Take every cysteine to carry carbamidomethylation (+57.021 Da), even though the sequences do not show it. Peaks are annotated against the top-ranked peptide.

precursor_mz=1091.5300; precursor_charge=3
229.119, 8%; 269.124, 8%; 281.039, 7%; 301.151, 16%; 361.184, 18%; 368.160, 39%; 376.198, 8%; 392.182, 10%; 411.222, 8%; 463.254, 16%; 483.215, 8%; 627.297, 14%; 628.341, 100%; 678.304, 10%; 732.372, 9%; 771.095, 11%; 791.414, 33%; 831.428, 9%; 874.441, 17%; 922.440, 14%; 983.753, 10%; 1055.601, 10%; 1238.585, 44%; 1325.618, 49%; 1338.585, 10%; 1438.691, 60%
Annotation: 361.18 = y3, 628.34 = y6, 922.44 = y8, 1238.59 = y12, 1325.62 = y13, 1438.69 = y14, 229.12 = DI internal, 392.18 = DLY internal
Suggested sequence: [Carbamyl]-KCDVDIRKDLYANTVLSGGTTMYPGIADR
Posterior probability: 90%
Could also be: n/a
PTMs: carbamylation on the N-terminus | Error: -8.7 ppm | Intensity explained: 55%

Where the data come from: Sampled organism(s): Homo sapiens. Conditions of this sample: material: colon mucosa biopsy (sigmoid); clinical group: ulcerative colitis (non-inflamed tissue); method: nanoLC C18, Q Exactive Plus, positive DDA, label-free. The spectra were recorded with HCD fragmentation.